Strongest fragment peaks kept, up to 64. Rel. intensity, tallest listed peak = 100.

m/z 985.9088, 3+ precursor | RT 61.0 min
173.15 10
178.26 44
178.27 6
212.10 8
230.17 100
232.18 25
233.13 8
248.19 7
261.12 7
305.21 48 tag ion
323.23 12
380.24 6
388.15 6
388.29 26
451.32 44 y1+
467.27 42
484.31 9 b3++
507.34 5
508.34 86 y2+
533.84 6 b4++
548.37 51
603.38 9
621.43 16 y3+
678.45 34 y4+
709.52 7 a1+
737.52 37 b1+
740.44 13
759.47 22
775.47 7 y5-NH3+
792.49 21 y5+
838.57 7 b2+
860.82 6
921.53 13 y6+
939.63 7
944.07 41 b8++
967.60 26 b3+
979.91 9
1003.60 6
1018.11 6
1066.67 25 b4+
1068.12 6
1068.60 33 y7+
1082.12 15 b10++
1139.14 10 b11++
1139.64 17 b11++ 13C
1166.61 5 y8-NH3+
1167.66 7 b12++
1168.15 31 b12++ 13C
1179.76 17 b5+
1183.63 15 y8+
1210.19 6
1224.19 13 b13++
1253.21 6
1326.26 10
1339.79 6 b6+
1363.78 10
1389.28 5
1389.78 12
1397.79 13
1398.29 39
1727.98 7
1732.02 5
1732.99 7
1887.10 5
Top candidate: [TMTpro]-K[TMTpro]TEVLC[Carbamidomethyl]K[TMTpro]DFENGIGK[TMTpro] as its M+1 isotope, 90%
Molecular formula: C107[13C]28H224N24[15N]8O37S
Share of listed intensity explained: 51%
Stretches of unproven order: none

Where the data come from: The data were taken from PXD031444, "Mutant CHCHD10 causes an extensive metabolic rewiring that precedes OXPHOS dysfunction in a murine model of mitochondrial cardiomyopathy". Sample source (organism): Mus musculus. The sample: material: heart. The protease here was trypsin. Setup: Orbitrap Fusion Lumos, HCD.